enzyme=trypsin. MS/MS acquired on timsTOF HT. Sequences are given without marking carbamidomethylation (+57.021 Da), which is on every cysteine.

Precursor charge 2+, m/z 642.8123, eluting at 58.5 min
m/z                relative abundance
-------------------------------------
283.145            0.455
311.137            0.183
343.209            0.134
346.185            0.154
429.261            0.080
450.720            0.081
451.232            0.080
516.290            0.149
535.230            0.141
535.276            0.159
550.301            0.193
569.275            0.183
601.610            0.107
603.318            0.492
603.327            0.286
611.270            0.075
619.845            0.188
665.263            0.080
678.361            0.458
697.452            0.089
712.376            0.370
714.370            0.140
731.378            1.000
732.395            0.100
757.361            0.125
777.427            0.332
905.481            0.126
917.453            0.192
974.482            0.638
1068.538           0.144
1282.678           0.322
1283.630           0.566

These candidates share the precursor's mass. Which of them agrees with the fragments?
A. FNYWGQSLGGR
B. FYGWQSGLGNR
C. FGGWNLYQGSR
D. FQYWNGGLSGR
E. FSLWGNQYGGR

B, which is FYGWQSGLGNR.

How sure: 99%
Matched peaks:
a2	283.145
b2	311.137
y3	346.185
y8-NH3++	450.720
y5	516.290
int YGWQ	535.230
y10++	569.275
y6	603.318
b5-NH3	665.263
y7	731.378
y8	917.453
y9	974.482